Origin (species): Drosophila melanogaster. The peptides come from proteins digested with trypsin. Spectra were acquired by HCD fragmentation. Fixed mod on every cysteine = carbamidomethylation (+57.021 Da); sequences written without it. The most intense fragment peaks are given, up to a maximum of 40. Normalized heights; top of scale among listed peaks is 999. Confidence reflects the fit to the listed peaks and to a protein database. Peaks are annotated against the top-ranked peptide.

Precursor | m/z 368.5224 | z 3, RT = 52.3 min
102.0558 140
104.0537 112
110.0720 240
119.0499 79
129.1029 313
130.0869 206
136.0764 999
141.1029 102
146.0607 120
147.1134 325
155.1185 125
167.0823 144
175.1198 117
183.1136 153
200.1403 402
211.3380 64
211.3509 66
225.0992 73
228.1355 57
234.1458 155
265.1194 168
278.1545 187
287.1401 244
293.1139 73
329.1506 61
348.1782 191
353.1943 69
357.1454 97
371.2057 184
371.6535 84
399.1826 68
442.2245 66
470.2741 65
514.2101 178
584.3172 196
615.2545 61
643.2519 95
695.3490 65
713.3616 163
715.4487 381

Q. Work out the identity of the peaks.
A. y1 +K 147.1134, y2 +S 234.1458, y3 +H 371.2057, y4 +V 470.2741, y5 +N 584.3172, y6 +E 713.3616, b2 +NL 228.1355, y1-H2O 129.1029, y1-NH3 130.0869, y3-H2O 353.1943, y6-H2O 695.3490, y6-H2O 2+ 348.1782, a2 200.1403, int(HS) 225.0992, int(YE-CO) 265.1194, int(YE) 293.1139, E immonium 102.0558, H immonium 110.0720, Y immonium 136.0764

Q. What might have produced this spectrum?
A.
1. NLYENVHSK [high]

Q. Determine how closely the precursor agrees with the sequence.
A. m/z (calc) = 368.5209; error = +4.2 ppm.

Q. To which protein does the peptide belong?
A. Persulfide dioxygenase ETHE1, mitochondrial (CG30022;CG30023, Q86PD3), residues 197 to 205.

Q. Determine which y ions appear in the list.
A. y1, y2, y3, y4, y5 and y6.

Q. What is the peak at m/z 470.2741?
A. m/z 470.2741: y4, the last 4 residues (VHSK), charge 1+.